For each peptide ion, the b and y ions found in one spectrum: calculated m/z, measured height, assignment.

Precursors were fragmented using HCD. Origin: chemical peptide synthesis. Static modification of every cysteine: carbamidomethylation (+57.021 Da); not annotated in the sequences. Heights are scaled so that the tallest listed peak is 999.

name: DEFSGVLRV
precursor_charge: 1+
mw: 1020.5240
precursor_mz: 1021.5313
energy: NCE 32
x: [245.077, 274.187, 387.271, 392.145, 479.177, 486.340, 536.199, 543.361, 630.393, 635.267, 748.351, 777.462, 904.452, 906.504]
intensity: [80, 46, 27, 92, 26, 22, 117, 74, 22, 159, 36, 427, 195, 999]
ann: ["b2", "y2", "y3", "b3", "b4", "y4", "b5", "y5", "y6", "b6", "b7", "y7", "b8", "y8"]

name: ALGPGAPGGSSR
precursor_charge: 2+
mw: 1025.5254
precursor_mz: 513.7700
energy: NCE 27
x: [175.119, 185.128, 242.150, 262.151, 280.643, 316.162, 339.203, 344.672, 349.183, 393.199, 396.224, 406.204, 421.709, 463.226, 467.261, 478.251, 560.279, 564.314, 631.316, 688.337, 785.390, 842.411, 852.421]
intensity: [3, 92, 54, 3, 44, 12, 4, 2, 3, 628, 37, 17, 762, 25, 186, 48, 999, 3, 53, 85, 112, 233, 2]
ann: ["y1", "b2", "b3", "y2", "y6(2+)", "y7(2+)", "b4", "y8(2+)", "y3", "y9(2+)", "b5", "y4", "y10(2+)", "y5", "b6", "y11(2+)", "y6", "b7", "y7", "y8", "y9", "y10", "b11"]

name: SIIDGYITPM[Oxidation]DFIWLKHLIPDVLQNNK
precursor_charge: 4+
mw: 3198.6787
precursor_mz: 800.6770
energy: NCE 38
x: [147.113, 201.123, 261.156, 314.207, 375.199, 464.248, 503.257, 616.341, 645.862, 698.390, 709.909, 715.410, 779.752, 830.437, 927.489, 989.567, 1040.573, 1120.598, 1153.658, 1169.125, 1290.716, 1418.811]
intensity: [255, 873, 192, 44, 241, 193, 224, 193, 85, 54, 78, 229, 51, 132, 999, 64, 271, 63, 128, 132, 182, 88]
ann: ["y1", "b2", "y2", "b3", "y3", "y8(2+)", "y4", "y5", "y11(2+)", "y17(3+)", "y12(2+)", "y6", "y19(3+)", "y7", "y8", "y16(2+)", "y9", "y18(2+)", "y10", "y19(2+)", "y11", "y12"]

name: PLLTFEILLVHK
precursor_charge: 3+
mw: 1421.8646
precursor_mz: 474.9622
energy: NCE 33
x: [147.113, 211.144, 248.666, 284.172, 305.208, 324.228, 361.750, 383.240, 425.276, 496.324, 499.805, 550.329, 572.344, 606.871, 609.408, 701.387, 722.492, 814.471, 851.535, 998.603, 1099.651]
intensity: [101, 369, 36, 819, 154, 272, 110, 393, 327, 773, 70, 56, 231, 37, 999, 599, 300, 158, 123, 77, 46]
ann: ["y1", "b2", "y4(2+)", "y2", "y5(2+)", "b3", "y6(2+)", "y3", "b4", "y4", "y8(2+)", "y9(2+)", "b5", "y10(2+)", "y5", "b6", "y6", "b7", "y7", "y8", "y9"]

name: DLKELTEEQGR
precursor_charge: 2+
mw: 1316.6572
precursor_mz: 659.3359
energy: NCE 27
x: [175.119, 229.118, 232.140, 357.213, 360.199, 481.233, 486.256, 489.242, 545.280, 599.340, 601.822, 618.284, 700.388, 719.332, 829.430, 832.416, 958.473, 961.458, 1086.531, 1089.553, 1143.553]
intensity: [27, 44, 57, 107, 97, 2, 308, 118, 999, 175, 598, 181, 38, 476, 17, 439, 12, 542, 8, 67, 4]
ann: ["y1", "b2", "y2", "b3", "y3", "y8(2+)", "b4", "y4", "y9(2+)", "b5", "y10(2+)", "y5", "b6", "y6", "b7", "y7", "b8", "y8", "b9", "y9", "b10"]

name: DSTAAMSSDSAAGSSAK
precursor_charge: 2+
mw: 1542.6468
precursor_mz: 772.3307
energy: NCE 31
x: [147.113, 218.150, 305.182, 375.151, 392.214, 449.235, 520.273, 577.229, 585.259, 591.310, 678.342, 793.369, 880.401, 967.433, 1098.473, 1169.510]
intensity: [107, 131, 227, 129, 112, 475, 354, 130, 96, 239, 289, 461, 999, 821, 478, 289]
ann: ["y1", "y2", "y3", "b4", "y4", "y5", "y6", "b6", "y13(2+)", "y7", "y8", "y9", "y10", "y11", "y12", "y13"]

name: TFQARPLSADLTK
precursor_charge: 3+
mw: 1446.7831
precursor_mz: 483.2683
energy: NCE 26
x: [147.113, 248.160, 249.123, 302.664, 361.245, 377.182, 422.742, 451.248, 476.271, 500.793, 536.311, 544.280, 547.309, 600.341, 604.320, 634.341, 673.875, 844.477, 1087.553]
intensity: [27, 28, 84, 10, 29, 11, 12, 2, 3, 22, 222, 3, 7, 999, 8, 21, 145, 19, 2]
ann: ["y1", "y2", "b2", "b5(2+)", "y3", "b3", "y8(2+)", "b8(2+)", "y4", "y9(2+)", "y10(2+)", "b10(2+)", "y5", "y11(2+)", "b5", "y6", "y12(2+)", "y8", "b10"]

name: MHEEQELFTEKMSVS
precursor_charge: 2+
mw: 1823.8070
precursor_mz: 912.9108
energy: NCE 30
x: [205.118, 269.107, 398.149, 527.192, 551.286, 655.250, 680.328, 701.819, 781.376, 784.293, 847.391, 897.377, 1044.446, 1145.493, 1274.536, 1556.715]
intensity: [51, 999, 408, 105, 81, 110, 82, 78, 113, 235, 74, 259, 217, 95, 153, 58]
ann: ["y2", "b2", "b3", "b4", "y5", "b5", "y6", "b11(2+)", "y7", "b6", "y14(2+)", "b7", "b8", "b9", "b10", "y13"]